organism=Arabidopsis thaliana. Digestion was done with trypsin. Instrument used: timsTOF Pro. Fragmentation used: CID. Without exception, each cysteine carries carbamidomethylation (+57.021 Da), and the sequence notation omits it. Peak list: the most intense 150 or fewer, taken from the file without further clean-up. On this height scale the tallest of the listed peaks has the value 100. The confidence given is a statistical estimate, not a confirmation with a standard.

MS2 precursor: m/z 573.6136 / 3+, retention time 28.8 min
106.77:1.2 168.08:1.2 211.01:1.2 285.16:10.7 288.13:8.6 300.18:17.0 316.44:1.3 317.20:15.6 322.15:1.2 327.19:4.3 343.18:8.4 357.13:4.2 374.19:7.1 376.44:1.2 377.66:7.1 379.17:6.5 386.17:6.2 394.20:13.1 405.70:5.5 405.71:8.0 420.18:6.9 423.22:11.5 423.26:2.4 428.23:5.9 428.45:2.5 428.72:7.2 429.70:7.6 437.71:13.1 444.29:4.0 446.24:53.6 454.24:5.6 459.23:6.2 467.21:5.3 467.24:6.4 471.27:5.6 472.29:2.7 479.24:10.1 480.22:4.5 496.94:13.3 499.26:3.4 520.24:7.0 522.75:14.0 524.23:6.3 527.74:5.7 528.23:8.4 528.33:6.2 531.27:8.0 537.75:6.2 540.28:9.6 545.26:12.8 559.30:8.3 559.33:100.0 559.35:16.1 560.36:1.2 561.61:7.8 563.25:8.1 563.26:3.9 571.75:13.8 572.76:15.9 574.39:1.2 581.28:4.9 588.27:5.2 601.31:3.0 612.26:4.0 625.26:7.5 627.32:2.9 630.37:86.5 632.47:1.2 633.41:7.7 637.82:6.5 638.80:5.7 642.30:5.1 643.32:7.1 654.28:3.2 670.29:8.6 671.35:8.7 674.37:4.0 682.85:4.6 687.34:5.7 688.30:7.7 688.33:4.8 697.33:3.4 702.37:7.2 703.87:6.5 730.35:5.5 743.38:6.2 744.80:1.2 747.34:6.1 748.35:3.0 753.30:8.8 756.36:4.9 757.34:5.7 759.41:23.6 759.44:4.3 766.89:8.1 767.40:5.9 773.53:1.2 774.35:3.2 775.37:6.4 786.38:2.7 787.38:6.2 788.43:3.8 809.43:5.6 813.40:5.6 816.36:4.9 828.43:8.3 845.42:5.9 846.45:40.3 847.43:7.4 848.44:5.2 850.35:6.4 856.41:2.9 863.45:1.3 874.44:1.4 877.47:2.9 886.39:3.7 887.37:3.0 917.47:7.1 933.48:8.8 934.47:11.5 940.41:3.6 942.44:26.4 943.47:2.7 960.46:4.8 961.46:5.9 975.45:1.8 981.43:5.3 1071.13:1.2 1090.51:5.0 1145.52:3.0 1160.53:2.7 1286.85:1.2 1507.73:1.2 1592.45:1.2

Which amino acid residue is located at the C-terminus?
Arginine [R].

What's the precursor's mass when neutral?
The neutral mass is 1717.819 Da, from (m/z − 1.00728) × 3.

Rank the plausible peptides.
WEKENVSSEALEAAR
Est. probability: 0.99

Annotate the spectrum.
317.20: y3 +AAR, 446.24: y4 +E, 559.33: y5 +L, 630.37: y6 +A, 759.41: y7 +E, 933.48: y9 +SS, 467.24: y9 2+, 702.37: y13 2+, 766.89: y14 2+ +E, 960.46: b8, 1160.53: b10 +EA, 428.23: y4-H2O, 828.43: y8-H2O, 670.29: b5-NH3, 942.44: b8-H2O, 767.40: y14 2+ isotope

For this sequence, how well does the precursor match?
Calculated m/z 573.6163 implies an error of -4.7 ppm.